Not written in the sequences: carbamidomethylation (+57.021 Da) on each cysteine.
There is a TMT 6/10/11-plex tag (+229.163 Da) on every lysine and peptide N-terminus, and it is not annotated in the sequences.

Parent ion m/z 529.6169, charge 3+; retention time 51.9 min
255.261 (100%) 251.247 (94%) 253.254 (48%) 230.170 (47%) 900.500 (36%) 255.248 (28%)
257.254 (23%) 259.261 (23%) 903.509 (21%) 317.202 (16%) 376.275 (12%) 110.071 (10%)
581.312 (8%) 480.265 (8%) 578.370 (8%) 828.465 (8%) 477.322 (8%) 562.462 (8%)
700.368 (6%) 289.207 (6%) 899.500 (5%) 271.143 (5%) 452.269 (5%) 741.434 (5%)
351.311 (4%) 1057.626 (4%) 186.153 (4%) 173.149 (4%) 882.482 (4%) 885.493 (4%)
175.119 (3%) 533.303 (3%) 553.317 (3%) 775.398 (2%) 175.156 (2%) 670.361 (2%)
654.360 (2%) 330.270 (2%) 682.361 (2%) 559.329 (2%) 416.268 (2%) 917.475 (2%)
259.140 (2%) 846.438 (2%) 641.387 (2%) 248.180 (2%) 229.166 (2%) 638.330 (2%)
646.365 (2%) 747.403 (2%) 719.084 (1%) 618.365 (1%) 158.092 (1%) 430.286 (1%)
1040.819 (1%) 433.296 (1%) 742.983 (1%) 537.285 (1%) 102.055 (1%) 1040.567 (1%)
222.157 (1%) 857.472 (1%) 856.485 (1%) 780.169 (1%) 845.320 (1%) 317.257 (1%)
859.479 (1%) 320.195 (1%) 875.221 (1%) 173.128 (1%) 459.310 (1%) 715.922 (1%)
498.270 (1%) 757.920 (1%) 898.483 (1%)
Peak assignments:
102.055  Imm-E
110.071  Imm-H
158.092  y1-NH3
175.119  y1
230.170  tag ion
259.140  y2-NH3
289.207  a1
317.202  b1
430.286  b2
533.303  y5
559.329  b3
618.365  a4
646.365  b4
670.361  y6
747.403  a5
775.398  b5
846.438  b6
917.475  b7
Call: SIESEAAHGTVTR, probability 90%
Molecular formula: C63[13C]4H112N19[15N]O24; Share of listed intensity explained: 17%; Bonds covered: 9 of 12; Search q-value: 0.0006; From protein: isocitrate dehydrogenase (NADP(+)) (MGAL_10B082744, A0A8B6C864); Residues: 326-338; Taxon: Mytilus galloprovincialis; Order not fixed by the main ion series: G9-T12

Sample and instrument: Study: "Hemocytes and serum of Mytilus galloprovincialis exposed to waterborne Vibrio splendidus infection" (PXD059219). In terms of species, the sample is from Mytilus galloprovincialis. Recorded for this sample: run type: fraction series; material: hemocytes; tmt mix: 5 control and 5 Vibrio splendidus infected pools; fraction: high pH fraction 5. Proteolysis: trypsin. Instrument | LTQ Orbitrap Elite.